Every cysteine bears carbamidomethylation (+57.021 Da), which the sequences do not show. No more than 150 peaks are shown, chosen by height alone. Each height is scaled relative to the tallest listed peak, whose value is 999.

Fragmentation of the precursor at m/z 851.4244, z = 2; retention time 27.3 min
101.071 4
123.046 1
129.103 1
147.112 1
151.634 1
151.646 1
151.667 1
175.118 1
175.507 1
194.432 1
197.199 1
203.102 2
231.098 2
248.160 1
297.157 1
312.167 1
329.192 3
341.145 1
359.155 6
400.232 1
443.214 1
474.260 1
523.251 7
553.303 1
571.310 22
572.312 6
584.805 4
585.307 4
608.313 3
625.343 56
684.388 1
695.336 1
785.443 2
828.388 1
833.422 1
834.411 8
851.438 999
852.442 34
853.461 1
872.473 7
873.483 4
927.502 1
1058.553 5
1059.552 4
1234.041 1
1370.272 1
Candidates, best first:
1. [Acetyl]-DKTEQWSTLPPETK - firm
Mods: acetylation on the N-terminus
Calculated monoisotopic mass: 1700.8257 Da
Explained intensity: 6%
Neutral mass: 1700.834 Da
Residues the ladder does not order: D1-Q5, P11-E12
Ion assignments: 101.071 imm(Q), 129.103 y1-H2O, 147.112 y1, 248.160 y2, 341.145 internal TEQ-H2O, 359.155 internal TEQ, 474.260 y4, 553.303 y5-H2O, 571.310 y5, 572.312 y5 isotope, 584.805 y10-H2O++, 585.307 y10-H2O++ isotope, 684.388 y6, 785.443 y7, 872.473 y8, 873.483 y8 isotope, 1058.553 y9, 1059.552 y9 isotope

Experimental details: This sample is of Homo sapiens origin. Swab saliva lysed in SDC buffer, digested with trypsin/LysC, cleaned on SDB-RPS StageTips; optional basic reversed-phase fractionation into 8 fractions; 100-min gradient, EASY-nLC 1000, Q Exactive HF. Conditions of this sample: material: saliva; clinical group: healthy. MS2 fragmentation method: HCD.